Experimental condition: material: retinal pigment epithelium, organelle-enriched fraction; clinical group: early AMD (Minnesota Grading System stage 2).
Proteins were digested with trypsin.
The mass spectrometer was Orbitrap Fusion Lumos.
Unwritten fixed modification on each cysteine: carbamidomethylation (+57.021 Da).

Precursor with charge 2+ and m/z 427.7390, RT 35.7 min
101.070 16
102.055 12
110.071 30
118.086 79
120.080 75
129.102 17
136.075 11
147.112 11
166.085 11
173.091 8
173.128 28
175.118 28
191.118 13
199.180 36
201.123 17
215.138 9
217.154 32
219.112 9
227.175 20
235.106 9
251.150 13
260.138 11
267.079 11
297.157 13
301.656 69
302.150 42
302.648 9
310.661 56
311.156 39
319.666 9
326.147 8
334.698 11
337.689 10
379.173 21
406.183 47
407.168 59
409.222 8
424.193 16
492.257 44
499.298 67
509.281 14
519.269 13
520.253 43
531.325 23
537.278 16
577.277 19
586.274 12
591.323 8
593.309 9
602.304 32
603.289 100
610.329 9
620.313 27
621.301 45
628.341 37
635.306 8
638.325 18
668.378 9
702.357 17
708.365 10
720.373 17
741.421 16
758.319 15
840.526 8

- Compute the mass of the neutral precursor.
  853.463 Da, which is the difference m/z − 1.00728 multiplied by 2.

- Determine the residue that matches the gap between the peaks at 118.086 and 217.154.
  Measured gap 99.068 versus residue mass 99.068: a match to valine (V).

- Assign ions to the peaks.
  - y1, 118.09
- y2, 217.15
- b4, 424.19
- b5, 537.28
- b6, 638.33
- b6²⁺, 319.67
- b4-H2O, 406.18
- b4-NH3, 407.17
- b5-H2O, 519.27
- b5-NH3, 520.25
- b5-H2O²⁺, 260.14
- b6-H2O, 620.31
- b6-NH3, 621.30
- b6-H2O²⁺, 310.66
- b6-NH3²⁺, 311.16
- b7-NH3, 720.37
- a1, 101.07
- a5, 509.28
- a6, 610.33
- internal-GTHI, 409.22
- H immonium, 110.07

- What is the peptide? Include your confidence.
  QGTHITVV
Assignment confidence: 0.95
Other possibilities: nothing close

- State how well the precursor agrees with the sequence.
  That is an error of -2.7 ppm, since the calculated m/z is 427.7402.

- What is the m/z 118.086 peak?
  m/z 118.086 is identified as y1, representing the last residue (V), charge 1+.

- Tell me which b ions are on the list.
  b4, b5 and b6.